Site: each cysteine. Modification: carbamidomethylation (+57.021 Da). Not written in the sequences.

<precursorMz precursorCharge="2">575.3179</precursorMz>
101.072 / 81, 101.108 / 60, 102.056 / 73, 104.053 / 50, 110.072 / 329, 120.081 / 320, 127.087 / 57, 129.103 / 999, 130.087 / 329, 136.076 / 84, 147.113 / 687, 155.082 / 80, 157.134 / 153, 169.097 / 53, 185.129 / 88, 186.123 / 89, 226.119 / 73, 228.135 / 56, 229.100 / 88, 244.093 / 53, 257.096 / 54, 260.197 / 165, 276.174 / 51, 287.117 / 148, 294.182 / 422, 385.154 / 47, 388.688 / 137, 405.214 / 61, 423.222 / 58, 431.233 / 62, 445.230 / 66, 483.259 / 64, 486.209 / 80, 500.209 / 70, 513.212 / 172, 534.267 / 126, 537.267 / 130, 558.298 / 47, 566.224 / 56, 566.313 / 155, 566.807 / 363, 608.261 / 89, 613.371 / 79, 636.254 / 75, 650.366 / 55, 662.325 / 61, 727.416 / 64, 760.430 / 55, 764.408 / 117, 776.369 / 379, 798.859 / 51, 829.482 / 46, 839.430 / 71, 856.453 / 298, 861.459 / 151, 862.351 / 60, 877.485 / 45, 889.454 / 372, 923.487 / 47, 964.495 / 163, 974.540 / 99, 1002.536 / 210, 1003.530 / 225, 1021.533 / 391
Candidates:
1) KGSLNINEFK (0.99)
Formula: C51H84N14O16 | Share of listed intensity explained: 57% | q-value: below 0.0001 | Precursor neutral mass: 1148.621 Da
Fragment annotation: a1 = 101.108 | Imm-E = 102.056 | Imm-F = 120.081 | y1-H2O = 129.103 | y1-NH3 = 130.087 | y1 = 147.113 | b2-NH3 = 169.097 | b2 = 186.123 | internal LN = 228.135 | internal NE = 244.093 | y2 = 294.182 | y3-H2O = 405.214 | y3 = 423.222 | b5-NH3 = 483.259 | y4 = 537.267 | p-H2O²⁺ = 566.313 | p-NH3²⁺ = 566.807 | b6 = 613.371 | b7 = 727.416 | y6 = 764.408 | b8-NH3 = 839.430 | b8 = 856.453 | y7 = 877.485 | y8 = 964.495 | b9 = 1003.530 | y9 = 1021.533

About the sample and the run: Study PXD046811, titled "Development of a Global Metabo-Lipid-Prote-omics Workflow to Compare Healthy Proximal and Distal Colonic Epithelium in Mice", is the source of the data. This sample is of Mus musculus origin. Digestion enzyme: trypsin. MS2 spectra: HCD, acquired on Q Exactive HF-X.